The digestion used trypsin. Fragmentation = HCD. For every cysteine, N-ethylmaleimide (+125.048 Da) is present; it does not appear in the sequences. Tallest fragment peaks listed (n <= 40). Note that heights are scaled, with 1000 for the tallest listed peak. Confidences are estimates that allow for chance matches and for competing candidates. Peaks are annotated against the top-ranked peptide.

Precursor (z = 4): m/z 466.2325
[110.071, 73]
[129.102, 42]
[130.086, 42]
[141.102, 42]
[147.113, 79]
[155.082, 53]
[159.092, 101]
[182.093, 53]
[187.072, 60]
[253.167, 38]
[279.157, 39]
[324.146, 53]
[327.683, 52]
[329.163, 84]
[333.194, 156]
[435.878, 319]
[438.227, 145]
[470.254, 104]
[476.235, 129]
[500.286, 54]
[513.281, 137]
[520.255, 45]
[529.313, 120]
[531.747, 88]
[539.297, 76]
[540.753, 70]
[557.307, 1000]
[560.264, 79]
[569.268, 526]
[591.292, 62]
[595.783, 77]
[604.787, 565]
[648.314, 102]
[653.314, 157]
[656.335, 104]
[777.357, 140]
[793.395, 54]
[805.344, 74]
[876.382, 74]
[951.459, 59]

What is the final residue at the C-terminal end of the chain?
Lysine, symbol K.

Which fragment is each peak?
147.113 y1 +K, 333.194 y2 +W, 470.254 y3 +H, 656.335 y4 +W, 793.395 y5 +H, 951.459 y7 +GT, 476.235 y7^2+, 540.753 y8^2+ +E, 569.268 y9^2+ +G, 604.787 y10^2+ +A, 653.314 y11^2+ +P, 435.878 y11^3+, 500.286 b4, 557.307 b5 +G, 279.157 b5^2+, 327.683 b6^2+ +P, 129.102 y1-H2O, 130.086 y1-NH3, 531.747 y8-H2O^2+, 560.264 y9-H2O^2+, 595.783 y10-H2O^2+, 253.167 b2-NH3, 539.297 b5-H2O, 529.313 a5, 155.082 GP internal, 187.072 GE internal, 324.146 HW internal, 110.071 immonium H, 159.092 immonium W

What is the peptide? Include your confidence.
{"IRETGPAGEGTHWHWK": "99%"}

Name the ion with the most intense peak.
That's b5 at m/z 557.307, in other words the first 5 residues (IRETG), charge 1+.

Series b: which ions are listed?
b4, b5 and b6.

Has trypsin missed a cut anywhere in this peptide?
1; cleavage was missed after R2.